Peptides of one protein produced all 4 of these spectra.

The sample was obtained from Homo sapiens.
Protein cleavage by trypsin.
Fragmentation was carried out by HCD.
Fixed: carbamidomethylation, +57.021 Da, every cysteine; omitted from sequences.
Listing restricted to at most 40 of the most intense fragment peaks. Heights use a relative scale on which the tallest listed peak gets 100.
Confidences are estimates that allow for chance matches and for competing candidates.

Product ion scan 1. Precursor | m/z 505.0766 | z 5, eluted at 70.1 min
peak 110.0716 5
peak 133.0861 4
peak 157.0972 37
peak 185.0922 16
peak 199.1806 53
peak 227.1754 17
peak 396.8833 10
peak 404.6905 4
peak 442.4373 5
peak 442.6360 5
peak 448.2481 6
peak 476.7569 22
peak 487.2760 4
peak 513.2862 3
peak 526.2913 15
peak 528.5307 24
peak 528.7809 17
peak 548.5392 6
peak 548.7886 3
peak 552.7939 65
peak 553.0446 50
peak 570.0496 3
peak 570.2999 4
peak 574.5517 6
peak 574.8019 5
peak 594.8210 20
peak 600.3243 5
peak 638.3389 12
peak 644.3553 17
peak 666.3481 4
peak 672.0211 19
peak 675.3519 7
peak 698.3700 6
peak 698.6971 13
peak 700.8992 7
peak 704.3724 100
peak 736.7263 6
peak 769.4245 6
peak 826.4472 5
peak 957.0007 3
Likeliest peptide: LISPPTNFNHLVHVGPANGRPGAR
Match confidence: 99%
Alternative assignments: none found
Peak identities:
110.0716 immonium H
157.0972 internal VG
185.0922 internal SP
199.1806 a2
227.1754 b2
396.8833 y12³⁺
442.4373 y21⁵⁺
442.6360 y21⁵⁺ 13C
448.2481 y9²⁺
476.7569 y10²⁺
487.2760 internal HLVH
513.2862 y15³⁺
526.2913 y11²⁺
594.8210 y12²⁺
600.3243 y17³⁺
638.3389 y18³⁺
644.3553 y13²⁺
672.0211 y19³⁺
700.8992 y14²⁺
704.3724 y20³⁺
736.7263 y21³⁺
769.4245 y15²⁺
826.4472 y16²⁺
957.0007 y18²⁺

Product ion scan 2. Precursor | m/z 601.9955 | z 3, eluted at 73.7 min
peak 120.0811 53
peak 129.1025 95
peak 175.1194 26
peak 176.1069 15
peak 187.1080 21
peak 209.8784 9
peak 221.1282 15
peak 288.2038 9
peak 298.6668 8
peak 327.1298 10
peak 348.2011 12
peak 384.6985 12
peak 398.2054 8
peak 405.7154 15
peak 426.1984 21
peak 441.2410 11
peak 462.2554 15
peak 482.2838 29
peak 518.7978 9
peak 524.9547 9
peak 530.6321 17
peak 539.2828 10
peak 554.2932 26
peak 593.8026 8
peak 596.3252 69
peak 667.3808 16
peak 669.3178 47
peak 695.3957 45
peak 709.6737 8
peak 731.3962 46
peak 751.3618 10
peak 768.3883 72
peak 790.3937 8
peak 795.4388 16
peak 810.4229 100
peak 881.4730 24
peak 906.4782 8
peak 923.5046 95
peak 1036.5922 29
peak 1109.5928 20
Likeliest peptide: DVKPDNVLLDVNGHIR
Match confidence: 99%
Alternative assignments: none found
Peak identities:
175.1194 y1
187.1080 a2
288.2038 y2
298.6668 y5²⁺
327.1298 internal PDN
348.2011 y6²⁺
384.6985 b7²⁺
405.7154 y7²⁺
426.1984 internal PDNV
441.2410 b8²⁺
462.2554 y8²⁺
482.2838 y4
518.7978 y9²⁺
530.6321 y14³⁺
539.2828 internal PDNVL
596.3252 y5
669.3178 b6
695.3957 y6
731.3962 y13²⁺
751.3618 b7-NH3
768.3883 b7
795.4388 y14²⁺
810.4229 y7
881.4730 b8
906.4782 y8-NH3
923.5046 y8
1036.5922 y9
1109.5928 b10

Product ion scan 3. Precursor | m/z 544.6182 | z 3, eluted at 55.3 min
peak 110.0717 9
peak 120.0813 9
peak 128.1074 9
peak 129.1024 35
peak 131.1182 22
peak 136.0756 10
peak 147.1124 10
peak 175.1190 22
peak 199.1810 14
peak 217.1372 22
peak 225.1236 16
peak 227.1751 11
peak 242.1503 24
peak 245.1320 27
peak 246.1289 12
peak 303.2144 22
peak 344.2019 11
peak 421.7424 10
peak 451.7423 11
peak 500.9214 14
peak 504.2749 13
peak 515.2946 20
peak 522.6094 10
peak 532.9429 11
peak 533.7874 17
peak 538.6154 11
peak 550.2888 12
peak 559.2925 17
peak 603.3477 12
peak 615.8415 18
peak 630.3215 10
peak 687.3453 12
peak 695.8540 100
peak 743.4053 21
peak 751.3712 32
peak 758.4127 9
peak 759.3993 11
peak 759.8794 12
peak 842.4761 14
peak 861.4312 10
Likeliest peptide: LQCLEQEKVELSR
Match confidence: 99%
Alternative assignments: none found
Peak identities:
175.1190 y1
225.1236 b2-NH3
242.1503 b2
421.7424 y7-H2O²⁺
504.2749 y4
538.6154 p-H2O³⁺
550.2888 y9-H2O²⁺
559.2925 y9²⁺
603.3477 y5
615.8415 y10²⁺
687.3453 y11-NH3²⁺
695.8540 y11²⁺
751.3712 y12-NH3²⁺
759.8794 y12²⁺
842.4761 y7-H2O

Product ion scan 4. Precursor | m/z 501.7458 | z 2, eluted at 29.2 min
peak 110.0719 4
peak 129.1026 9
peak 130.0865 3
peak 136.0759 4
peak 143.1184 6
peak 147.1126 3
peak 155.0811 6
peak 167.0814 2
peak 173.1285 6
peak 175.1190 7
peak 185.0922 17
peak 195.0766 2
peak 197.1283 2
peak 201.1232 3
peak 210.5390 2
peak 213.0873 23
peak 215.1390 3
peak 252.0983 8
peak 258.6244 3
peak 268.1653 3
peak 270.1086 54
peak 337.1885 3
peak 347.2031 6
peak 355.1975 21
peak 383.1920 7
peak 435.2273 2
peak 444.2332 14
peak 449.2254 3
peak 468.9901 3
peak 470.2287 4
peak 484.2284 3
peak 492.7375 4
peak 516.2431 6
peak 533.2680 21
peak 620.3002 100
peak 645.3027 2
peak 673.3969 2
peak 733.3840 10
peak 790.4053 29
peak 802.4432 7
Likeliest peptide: DPGISGEATR
Match confidence: 99%
Alternative assignments: none found
Peak identities:
155.0811 internal PG
173.1285 internal IS-CO
175.1190 y1
185.0922 a2
195.0766 b2-H2O
201.1232 internal IS
213.0873 b2
252.0983 b3-H2O
258.6244 y5-NH3²⁺
268.1653 internal PGI
270.1086 b3
347.2031 y3
355.1975 a4
383.1920 b4
435.2273 y9-H2O²⁺
444.2332 y9²⁺
470.2287 b5
492.7375 p-H2O²⁺
516.2431 y5-NH3
533.2680 y5
620.3002 y6
733.3840 y7
790.4053 y8

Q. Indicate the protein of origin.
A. Serine/threonine-protein kinase MRCK gamma (CDC42BPG, Q6DT37).